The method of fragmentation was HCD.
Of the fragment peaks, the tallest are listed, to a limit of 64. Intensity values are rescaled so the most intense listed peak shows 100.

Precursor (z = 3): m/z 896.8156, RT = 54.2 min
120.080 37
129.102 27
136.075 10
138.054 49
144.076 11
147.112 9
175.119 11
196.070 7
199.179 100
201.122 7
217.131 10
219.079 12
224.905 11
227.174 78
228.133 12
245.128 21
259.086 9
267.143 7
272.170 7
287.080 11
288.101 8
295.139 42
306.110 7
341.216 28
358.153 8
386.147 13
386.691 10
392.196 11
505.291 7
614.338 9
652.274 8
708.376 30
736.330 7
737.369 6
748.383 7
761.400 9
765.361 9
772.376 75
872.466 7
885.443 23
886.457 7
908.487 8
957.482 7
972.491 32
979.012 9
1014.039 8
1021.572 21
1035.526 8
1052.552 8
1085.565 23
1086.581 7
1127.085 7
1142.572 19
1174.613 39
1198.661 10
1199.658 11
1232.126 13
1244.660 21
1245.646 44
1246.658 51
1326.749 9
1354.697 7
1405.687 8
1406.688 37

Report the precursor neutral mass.
First m/z − 1.00728, then × 3: 2687.425 Da.

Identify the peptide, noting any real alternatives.
ILNPFFMEIAADKLLSLPM[+15.9949]QQPR
Probability correct: 0.99

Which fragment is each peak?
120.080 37 imm F
129.102 27 ?
136.075 10 ?
138.054 49 ?
144.076 11 ?
147.112 9 ?
175.119 11 y1
196.070 7 ?
199.179 100 a2
201.122 7 LS internal
217.131 10 PF-CO internal
219.079 12 ?
224.905 11 ?
227.174 78 b2
228.133 12 LN internal
245.128 21 PF internal
259.086 9 ?
267.143 7 ?
272.170 7 y2
287.080 11 ?
288.101 8 ?
295.139 42 ?
306.110 7 ?
341.216 28 b3
358.153 8 ?
386.147 13 ?
386.691 10 y6^2
392.196 11 PFF internal
505.291 7 ?
614.338 9 ?
652.274 8 PFFME internal
708.376 30 y6-CH4SO
736.330 7 ?
737.369 6 b13-NH3^2
748.383 7 ?
761.400 9 ?
765.361 9 PFFMEI internal
772.376 75 y6
872.466 7 ?
885.443 23 ?
886.457 7 ?
908.487 8 y8-CH4SO
957.482 7 ?
972.491 32 y8
979.012 9 y17^2
1014.039 8 ?
1021.572 21 y9-CH4SO
1035.526 8 ?
1052.552 8 y18^2
1085.565 23 y9
1086.581 7 ?
1127.085 7 ?
1142.572 19 ?
1174.613 39 y20^2
1198.661 10 y10
1199.658 11 y10 isotope
1232.126 13 ?
1244.660 21 ?
1245.646 44 ?
1246.658 51 ?
1326.749 9 y11
1354.697 7 ?
1405.687 8 ?
1406.688 37 ?

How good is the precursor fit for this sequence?
Using the theoretical m/z of 896.8132, one obtains an error of +2.6 ppm.

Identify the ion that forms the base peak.
m/z 199.179 is due to a2, that is, the first 2 residues (IL), charge 1+, minus CO.

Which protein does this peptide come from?
CMP-N-acetylneuraminate-beta-galactosamide-alpha-2,3-sialyltransferase 4 (ST3GAL4, Q11206), residues 231 to 253.